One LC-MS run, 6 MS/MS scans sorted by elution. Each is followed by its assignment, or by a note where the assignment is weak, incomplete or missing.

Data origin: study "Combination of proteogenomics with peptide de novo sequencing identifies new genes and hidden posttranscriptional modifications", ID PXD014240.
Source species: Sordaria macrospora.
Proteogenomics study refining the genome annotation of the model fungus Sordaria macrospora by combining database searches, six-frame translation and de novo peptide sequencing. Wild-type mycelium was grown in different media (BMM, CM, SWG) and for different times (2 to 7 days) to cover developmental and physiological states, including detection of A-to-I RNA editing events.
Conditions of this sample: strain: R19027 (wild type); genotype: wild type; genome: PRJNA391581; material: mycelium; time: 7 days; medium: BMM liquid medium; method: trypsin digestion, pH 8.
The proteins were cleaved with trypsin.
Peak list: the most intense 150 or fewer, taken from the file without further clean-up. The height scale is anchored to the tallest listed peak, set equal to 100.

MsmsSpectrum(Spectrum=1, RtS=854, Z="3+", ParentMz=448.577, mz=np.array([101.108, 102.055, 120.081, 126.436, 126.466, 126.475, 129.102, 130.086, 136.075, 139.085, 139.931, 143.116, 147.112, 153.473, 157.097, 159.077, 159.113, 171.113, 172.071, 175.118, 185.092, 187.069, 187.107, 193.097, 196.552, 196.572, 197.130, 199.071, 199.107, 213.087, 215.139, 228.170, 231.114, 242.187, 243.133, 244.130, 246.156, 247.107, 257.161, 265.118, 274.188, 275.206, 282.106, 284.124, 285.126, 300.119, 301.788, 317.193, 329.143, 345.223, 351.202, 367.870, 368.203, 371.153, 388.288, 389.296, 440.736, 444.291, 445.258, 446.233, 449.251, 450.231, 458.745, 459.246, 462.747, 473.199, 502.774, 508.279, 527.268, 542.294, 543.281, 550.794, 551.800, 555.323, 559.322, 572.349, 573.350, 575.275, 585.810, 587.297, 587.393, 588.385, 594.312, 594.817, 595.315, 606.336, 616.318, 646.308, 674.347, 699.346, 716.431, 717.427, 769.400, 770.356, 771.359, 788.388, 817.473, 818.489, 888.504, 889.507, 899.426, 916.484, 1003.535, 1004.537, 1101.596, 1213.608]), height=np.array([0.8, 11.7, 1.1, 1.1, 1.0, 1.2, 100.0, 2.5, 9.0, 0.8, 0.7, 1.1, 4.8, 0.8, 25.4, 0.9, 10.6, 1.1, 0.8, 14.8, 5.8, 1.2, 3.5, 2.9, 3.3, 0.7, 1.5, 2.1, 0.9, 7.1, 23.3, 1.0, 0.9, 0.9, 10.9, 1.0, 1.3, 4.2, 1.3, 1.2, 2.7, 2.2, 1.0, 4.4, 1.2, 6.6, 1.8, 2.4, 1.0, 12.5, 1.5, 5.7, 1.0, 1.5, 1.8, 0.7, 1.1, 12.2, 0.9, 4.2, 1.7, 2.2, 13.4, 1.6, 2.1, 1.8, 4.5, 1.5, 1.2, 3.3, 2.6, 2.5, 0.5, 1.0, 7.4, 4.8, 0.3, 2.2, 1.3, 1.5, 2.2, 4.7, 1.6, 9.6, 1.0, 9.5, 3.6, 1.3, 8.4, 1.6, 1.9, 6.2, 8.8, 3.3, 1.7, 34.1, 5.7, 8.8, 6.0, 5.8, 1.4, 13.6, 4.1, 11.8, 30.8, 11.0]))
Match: GVSPDATEAQLKK
Confidence: 99%
Formula: C57H98N16O21 | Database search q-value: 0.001
Ions assigned: {"101.11": "Imm-K", "102.06": "Imm-E", "129.10": "a2", "130.09": "y1-NH3", "139.09": "b2-H2O", "147.11": "y1", "157.10": "b2", "244.13": "b3", "275.21": "y2", "282.11": "internal SPD-H2O", "284.12": "internal PDA", "285.13": "internal PDA iso1", "300.12": "internal SPD", "329.14": "internal EAQ", "371.15": "internal SPDA", "388.29": "y3", "542.29": "y10-NH3++", "550.79": "y10++", "585.81": "y11-NH3++", "587.39": "y5", "594.31": "y11++", "716.43": "y6", "817.47": "y7", "888.50": "y8", "889.51": "y8 iso1", "1003.54": "y9"}

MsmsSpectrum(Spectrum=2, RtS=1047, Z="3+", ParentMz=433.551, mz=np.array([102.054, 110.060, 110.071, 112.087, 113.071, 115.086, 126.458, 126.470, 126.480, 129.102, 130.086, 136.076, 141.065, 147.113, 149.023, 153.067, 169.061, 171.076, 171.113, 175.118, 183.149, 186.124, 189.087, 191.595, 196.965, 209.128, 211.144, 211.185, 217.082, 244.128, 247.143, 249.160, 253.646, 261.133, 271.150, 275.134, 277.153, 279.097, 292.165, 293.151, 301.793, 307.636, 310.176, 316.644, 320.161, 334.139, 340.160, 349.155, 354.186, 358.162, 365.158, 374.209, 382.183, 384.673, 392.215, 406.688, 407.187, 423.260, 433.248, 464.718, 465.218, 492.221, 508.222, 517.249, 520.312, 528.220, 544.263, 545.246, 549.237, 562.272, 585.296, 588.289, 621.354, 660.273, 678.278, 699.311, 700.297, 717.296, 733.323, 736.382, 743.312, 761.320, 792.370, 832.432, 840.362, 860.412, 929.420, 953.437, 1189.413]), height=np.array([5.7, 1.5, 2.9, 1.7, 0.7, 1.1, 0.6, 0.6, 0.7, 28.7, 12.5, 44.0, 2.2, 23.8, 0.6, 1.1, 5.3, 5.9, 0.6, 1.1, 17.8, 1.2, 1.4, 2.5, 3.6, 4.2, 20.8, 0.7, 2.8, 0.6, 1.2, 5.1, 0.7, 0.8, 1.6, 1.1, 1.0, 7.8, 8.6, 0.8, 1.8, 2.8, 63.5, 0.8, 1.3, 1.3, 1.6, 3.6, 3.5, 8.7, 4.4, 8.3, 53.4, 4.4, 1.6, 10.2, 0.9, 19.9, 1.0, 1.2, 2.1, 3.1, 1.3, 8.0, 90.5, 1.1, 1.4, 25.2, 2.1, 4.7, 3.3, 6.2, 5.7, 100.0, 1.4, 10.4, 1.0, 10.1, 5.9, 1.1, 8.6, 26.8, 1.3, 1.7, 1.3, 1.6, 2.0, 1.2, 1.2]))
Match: EGGRYDTPIYK
Confidence: 99%
Formula: C58H87N15O19 | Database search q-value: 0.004
Ions assigned: {"102.05": "a1", "112.09": "Imm-R-NH3", "129.10": "y1-H2O", "130.09": "y1-NH3", "136.08": "Imm-Y", "147.11": "y1", "169.06": "b2-H2O", "183.15": "internal PI-CO", "189.09": "internal DT-CO", "191.60": "b4-H2O++", "211.14": "internal PI", "217.08": "internal DT", "249.16": "internal IY-CO", "271.15": "internal GGR", "277.15": "internal IY", "279.10": "internal YD", "292.17": "y2-H2O", "293.15": "y2-NH3", "310.18": "y2", "374.21": "internal PIY", "382.18": "b4-H2O", "423.26": "y3", "492.22": "internal GRYD", "520.31": "y4", "545.25": "b5-H2O", "585.30": "y10++", "621.35": "y5", "660.27": "b6-H2O", "678.28": "b6", "736.38": "y6", "761.32": "b7-H2O"}

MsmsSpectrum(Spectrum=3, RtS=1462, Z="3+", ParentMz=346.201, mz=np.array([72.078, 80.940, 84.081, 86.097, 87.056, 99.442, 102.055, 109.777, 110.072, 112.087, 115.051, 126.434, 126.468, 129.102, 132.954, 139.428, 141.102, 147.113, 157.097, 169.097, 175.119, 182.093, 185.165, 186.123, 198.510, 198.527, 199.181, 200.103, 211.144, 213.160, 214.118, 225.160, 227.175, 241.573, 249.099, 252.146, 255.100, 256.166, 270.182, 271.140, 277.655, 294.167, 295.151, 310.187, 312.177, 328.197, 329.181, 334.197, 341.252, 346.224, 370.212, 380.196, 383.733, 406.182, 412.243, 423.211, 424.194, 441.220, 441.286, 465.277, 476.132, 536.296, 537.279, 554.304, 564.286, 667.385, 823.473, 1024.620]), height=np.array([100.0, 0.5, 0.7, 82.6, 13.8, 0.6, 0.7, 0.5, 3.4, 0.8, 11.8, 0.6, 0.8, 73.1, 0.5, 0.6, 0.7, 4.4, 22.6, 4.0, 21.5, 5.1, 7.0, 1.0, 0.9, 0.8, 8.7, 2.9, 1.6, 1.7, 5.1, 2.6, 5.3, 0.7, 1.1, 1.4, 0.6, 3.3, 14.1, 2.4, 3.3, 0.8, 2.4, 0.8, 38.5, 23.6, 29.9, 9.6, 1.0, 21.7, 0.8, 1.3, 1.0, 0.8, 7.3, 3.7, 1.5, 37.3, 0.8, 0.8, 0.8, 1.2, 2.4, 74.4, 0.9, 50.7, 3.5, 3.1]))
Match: GGVGVILEHR
Confidence: 99%
Formula: C45H77N15O13 | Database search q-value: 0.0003
Ions assigned: {"86.10": "Imm-L/I", "87.06": "a2", "102.06": "Imm-E", "110.07": "Imm-H", "112.09": "Imm-R-NH3", "115.05": "b2", "129.10": "internal GV-CO", "157.10": "internal GV", "175.12": "y1", "185.17": "internal VI-CO", "186.12": "a3", "199.18": "internal IL-CO", "213.16": "internal VI", "214.12": "b3", "227.18": "internal IL", "256.17": "internal VGV", "270.18": "internal GVI", "271.14": "b4", "277.66": "y4++", "294.17": "y2-H2O", "295.15": "y2-NH3", "312.18": "y2", "334.20": "y5++", "370.21": "b5", "383.73": "y6++", "412.24": "y7++", "423.21": "y3-H2O", "424.19": "y3-NH3", "441.22": "y3", "465.28": "b6-H2O", "536.30": "y4-H2O", "537.28": "y4-NH3", "554.30": "y4", "667.39": "y5", "823.47": "y7"}

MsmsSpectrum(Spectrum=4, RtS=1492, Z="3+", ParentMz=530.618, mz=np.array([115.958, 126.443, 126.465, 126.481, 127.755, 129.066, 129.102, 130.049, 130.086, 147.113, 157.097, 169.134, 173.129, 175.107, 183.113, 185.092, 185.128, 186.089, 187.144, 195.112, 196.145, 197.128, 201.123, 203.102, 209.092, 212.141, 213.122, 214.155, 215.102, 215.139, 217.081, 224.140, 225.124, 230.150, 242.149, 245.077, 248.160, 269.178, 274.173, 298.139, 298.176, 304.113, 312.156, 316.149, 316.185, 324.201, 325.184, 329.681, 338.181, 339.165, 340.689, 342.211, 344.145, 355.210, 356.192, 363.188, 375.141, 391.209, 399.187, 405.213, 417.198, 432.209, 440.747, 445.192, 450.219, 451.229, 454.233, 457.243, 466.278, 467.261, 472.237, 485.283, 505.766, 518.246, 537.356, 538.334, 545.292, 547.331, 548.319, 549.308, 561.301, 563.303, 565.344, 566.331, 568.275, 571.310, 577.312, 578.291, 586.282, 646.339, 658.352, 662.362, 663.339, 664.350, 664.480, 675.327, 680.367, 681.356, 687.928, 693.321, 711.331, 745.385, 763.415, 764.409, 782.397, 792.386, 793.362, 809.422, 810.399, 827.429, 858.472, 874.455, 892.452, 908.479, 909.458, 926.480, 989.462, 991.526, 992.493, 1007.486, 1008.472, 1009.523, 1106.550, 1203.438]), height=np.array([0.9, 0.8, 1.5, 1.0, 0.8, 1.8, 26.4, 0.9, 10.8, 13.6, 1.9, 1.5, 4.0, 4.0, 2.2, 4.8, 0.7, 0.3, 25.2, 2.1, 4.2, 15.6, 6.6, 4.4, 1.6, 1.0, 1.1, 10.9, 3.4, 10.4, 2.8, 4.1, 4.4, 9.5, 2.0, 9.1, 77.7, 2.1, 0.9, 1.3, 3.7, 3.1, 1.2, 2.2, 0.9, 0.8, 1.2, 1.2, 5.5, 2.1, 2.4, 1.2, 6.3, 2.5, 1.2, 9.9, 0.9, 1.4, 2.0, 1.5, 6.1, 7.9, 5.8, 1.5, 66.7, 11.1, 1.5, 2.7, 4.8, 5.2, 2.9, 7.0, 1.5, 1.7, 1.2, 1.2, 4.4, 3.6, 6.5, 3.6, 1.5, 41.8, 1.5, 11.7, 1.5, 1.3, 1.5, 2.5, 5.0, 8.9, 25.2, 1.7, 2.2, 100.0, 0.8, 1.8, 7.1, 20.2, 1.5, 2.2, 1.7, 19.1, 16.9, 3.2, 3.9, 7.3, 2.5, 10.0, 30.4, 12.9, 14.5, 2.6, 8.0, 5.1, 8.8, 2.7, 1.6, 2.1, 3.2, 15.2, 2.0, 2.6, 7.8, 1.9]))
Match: QLNKVDEVTISDTK
Confidence: 99%
Formula: C67H116N18O26 | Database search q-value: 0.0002
Ions assigned: {"129.10": "y1-H2O", "130.09": "y1-NH3", "147.11": "y1", "173.13": "internal VT-CO", "183.11": "internal VT-H2O", "187.14": "internal TI-CO", "197.13": "internal TI-H2O", "201.12": "internal VT", "214.16": "a2", "215.10": "internal VD", "215.14": "internal TI", "217.08": "internal DT", "224.14": "b2-H2O", "225.12": "b2-NH3", "230.15": "y2-H2O", "242.15": "b2", "245.08": "internal DE", "248.16": "y2", "298.14": "internal ISD-H2O", "304.11": "internal SDT", "316.15": "internal ISD", "338.18": "b3-H2O", "339.17": "b3-NH3", "340.69": "b6-H2O++", "342.21": "internal NKV", "344.15": "internal VDE", "356.19": "b3", "363.19": "y3", "405.21": "b7-H2O++", "417.20": "internal TISD", "432.21": "y4-H2O", "445.19": "internal DEVT", "450.22": "y4", "466.28": "b4-H2O", "467.26": "b4-NH3", "472.24": "internal KVDE", "505.77": "b9-NH3++", "545.29": "y5-H2O", "563.30": "y5", "565.34": "b5-H2O", "566.33": "b5-NH3", "646.34": "y6-H2O", "663.34": "b12-NH3++", "664.35": "y6", "680.37": "b6-H2O", "681.36": "b6-NH3", "763.42": "y7", "809.42": "b7-H2O", "810.40": "b7-NH3", "827.43": "b7", "874.46": "y8-H2O", "892.45": "y8", "908.48": "b8-H2O", "909.46": "b8-NH3", "926.48": "b8", "989.46": "y9-H2O", "1007.49": "y9", "1009.52": "b9-H2O", "1106.55": "y10"}

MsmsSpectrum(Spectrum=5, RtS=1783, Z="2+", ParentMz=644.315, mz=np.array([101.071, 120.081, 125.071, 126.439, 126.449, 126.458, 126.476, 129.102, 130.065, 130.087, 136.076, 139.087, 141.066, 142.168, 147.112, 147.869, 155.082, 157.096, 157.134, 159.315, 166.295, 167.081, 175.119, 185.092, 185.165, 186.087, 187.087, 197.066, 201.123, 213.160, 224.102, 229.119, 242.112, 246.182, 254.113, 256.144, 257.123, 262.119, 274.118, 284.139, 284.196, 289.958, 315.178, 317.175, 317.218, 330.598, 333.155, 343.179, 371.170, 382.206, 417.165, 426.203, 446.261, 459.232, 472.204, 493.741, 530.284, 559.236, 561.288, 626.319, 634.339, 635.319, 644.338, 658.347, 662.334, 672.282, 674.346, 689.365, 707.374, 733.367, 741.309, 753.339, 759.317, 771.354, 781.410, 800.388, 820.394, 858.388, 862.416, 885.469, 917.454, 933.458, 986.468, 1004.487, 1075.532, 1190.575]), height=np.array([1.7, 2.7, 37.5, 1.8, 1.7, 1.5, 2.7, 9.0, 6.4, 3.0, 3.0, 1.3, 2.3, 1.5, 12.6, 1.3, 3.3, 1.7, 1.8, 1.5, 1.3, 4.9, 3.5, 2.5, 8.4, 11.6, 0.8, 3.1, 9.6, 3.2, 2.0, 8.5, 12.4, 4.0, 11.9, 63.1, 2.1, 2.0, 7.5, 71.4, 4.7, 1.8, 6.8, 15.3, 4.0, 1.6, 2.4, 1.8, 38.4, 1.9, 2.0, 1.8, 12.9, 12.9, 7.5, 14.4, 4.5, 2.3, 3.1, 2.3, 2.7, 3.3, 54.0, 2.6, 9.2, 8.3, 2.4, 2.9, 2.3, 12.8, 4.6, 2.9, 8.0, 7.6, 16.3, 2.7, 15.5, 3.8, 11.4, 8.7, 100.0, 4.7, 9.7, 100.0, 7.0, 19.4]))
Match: PWSPSATDEAVK
Confidence: 99%
Formula: C57H86N14O20 | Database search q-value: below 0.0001
Ions assigned: {"129.10": "y1-H2O", "130.09": "y1-NH3", "147.11": "y1", "157.10": "internal SP-CO", "167.08": "internal SP-H2O", "185.09": "internal SP", "246.18": "y2", "256.14": "a2", "274.12": "internal WS", "284.14": "b2", "317.22": "y3", "343.18": "a3", "371.17": "b3", "446.26": "y4", "459.23": "y9++", "472.20": "internal PSATD", "493.74": "y10-H2O++", "561.29": "y5", "662.33": "y6", "733.37": "y7", "820.39": "y8", "917.45": "y9", "986.47": "y10-H2O", "1004.49": "y10", "1190.58": "y11"}

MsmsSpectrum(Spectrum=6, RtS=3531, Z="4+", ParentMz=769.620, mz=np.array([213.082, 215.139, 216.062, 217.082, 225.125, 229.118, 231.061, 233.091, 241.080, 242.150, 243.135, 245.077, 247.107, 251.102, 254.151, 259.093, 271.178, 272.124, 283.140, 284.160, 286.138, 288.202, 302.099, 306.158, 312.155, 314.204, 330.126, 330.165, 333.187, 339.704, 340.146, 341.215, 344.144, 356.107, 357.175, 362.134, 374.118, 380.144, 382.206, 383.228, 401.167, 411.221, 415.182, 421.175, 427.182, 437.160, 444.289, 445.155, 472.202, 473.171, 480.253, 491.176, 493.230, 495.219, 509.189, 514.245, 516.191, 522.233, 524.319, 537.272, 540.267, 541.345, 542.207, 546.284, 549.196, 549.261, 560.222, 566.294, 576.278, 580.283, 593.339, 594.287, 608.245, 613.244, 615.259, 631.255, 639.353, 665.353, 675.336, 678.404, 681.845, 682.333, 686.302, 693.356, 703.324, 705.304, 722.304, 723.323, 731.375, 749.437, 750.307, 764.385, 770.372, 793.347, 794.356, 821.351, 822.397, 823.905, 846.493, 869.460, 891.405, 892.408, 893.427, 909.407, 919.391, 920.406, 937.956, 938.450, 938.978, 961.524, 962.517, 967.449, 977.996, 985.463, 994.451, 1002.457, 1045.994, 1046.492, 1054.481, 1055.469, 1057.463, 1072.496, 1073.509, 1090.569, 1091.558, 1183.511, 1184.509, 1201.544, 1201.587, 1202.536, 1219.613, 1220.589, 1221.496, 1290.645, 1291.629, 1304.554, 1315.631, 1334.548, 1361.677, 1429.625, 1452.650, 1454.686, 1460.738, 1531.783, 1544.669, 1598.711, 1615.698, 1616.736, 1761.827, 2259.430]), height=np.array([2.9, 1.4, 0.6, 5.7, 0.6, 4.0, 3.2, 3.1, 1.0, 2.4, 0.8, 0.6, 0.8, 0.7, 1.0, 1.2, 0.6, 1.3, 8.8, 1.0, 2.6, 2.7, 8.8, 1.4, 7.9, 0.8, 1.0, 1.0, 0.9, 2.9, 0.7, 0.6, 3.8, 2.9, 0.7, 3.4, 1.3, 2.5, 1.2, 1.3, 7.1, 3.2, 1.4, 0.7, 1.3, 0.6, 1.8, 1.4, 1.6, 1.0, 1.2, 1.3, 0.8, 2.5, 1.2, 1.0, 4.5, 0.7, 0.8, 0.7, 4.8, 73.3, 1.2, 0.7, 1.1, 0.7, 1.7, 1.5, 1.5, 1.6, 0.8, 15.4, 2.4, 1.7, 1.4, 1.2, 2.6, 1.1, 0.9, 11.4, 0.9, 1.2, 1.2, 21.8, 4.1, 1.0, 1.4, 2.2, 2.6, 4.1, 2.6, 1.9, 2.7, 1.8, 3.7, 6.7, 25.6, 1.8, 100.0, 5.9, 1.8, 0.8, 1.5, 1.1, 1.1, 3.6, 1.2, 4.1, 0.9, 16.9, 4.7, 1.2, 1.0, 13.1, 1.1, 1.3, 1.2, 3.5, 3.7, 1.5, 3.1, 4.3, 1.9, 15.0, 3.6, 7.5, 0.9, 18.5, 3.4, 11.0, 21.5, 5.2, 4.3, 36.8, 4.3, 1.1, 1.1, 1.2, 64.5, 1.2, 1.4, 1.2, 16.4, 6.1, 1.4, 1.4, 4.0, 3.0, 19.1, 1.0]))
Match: N[Ammonia-loss]GKPDVVEYSEIDDAVAAEEDPAHPGVLR
Confidence: 70%
Ions assigned: {"215.14": "internal EI-CO", "217.08": "internal SE", "225.13": "internal EI-H2O", "229.12": "internal VE", "231.06": "internal DD", "233.09": "internal YS-H2O", "241.08": "internal EE-H2O", "242.15": "internal AVA", "243.14": "internal EI", "245.08": "internal ED", "251.10": "internal YS", "254.15": "internal PGV", "259.09": "internal EE", "271.18": "y5++", "272.12": "internal AAE", "283.14": "b3", "286.14": "internal DAV", "288.20": "y2", "302.10": "internal DDA", "306.16": "internal PAH", "312.16": "internal PDV", "330.17": "internal SEI", "339.70": "y6++", "344.14": "internal IDD", "356.11": "internal EED-H2O", "357.18": "internal DAVA", "362.13": "internal EYS-H2O", "374.12": "internal EED", "380.14": "internal EYS", "401.17": "internal DDAV", "411.22": "internal PDVV", "415.18": "internal IDDA", "444.29": "y4", "445.16": "internal AEED", "493.23": "b9++", "495.22": "b5", "509.19": "internal EYSE", "524.32": "y5-NH3", "537.27": "y10-NH3++", "540.27": "internal PDVVE", "541.35": "y5", "566.29": "a6", "576.28": "b6-H2O", "594.29": "b6", "675.34": "b7-H2O", "678.40": "y6", "693.36": "b7", "703.32": "internal PDVVEY", "749.44": "y7", "822.40": "b8", "823.91": "y16++", "846.49": "y8", "893.43": "b17++", "920.41": "b18-NH3++", "937.96": "y18++", "961.52": "y9", "967.45": "b9-H2O", "985.46": "b9", "1045.99": "y20++", "1054.48": "b10-H2O", "1055.47": "b10-NH3", "1072.50": "b10", "1090.57": "y10", "1183.51": "b11-H2O", "1184.51": "b11-H2O iso1", "1201.54": "b11", "1201.59": "y11-H2O", "1219.61": "y11", "1290.65": "y12", "1361.68": "y13", "1429.63": "b13", "1460.74": "y14", "1531.78": "y15", "1544.67": "b14", "1598.71": "b15-NH3", "1615.70": "b15", "1761.83": "y17"}